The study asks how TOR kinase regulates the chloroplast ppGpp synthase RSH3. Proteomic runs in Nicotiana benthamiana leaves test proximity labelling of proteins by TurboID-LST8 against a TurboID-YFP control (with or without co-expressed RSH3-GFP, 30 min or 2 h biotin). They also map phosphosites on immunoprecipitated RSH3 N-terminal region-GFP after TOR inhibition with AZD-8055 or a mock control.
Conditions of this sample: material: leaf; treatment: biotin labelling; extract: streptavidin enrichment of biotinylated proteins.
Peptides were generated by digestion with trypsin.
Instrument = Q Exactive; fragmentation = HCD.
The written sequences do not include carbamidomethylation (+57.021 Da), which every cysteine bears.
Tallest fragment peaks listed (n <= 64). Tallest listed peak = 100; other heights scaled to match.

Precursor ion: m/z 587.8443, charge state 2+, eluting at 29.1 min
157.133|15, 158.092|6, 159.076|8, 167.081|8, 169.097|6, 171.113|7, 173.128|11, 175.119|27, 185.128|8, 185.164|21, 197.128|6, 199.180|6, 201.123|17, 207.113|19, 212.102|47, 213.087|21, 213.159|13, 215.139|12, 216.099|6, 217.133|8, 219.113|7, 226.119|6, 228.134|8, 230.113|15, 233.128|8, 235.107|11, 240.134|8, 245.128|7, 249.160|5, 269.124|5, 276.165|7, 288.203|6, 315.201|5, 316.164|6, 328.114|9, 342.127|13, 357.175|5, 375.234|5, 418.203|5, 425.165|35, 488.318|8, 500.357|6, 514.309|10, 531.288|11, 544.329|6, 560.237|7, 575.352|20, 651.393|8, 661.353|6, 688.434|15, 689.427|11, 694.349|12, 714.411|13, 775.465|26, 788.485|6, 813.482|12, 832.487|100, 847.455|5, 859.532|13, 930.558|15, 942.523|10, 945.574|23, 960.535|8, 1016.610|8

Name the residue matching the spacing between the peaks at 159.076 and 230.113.
A difference of 71.037 is observed; it matches alanine (A), residue mass 71.037.

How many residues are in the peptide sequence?
A total of 12 residues.

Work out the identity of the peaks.
175.12 -> y1 +R; 276.17 -> y2 +T; 375.23 -> y3 +V; 488.32 -> y4 +L; 575.35 -> y5 +S; 688.43 -> y6 +L; 775.47 -> y7 +S; 832.49 -> y8 +G; 945.57 -> y9 +L; 1016.61 -> y10 +A; 159.08 -> b2 +GT; 230.11 -> b3 +A; 158.09 -> y1-NH3; 212.10 -> b3-H2O

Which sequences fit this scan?
* GTALGSLSLVTR, confident

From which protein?
Homogentisate solanesyltransferase, chloroplastic (LOC104244646, A0A1U7YGQ3, Nicotiana sylvestris), residues 113 to 124; it is shared, with other genes numbering 1.

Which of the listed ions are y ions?
y1, y2, y3, y4, y5, y6, y7, y8, y9 and y10.

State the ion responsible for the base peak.
Ion: y8. m/z: 832.487. Corresponds to the last 8 residues (GSLSLVTR), charge 1+.

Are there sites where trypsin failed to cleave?
No site was missed.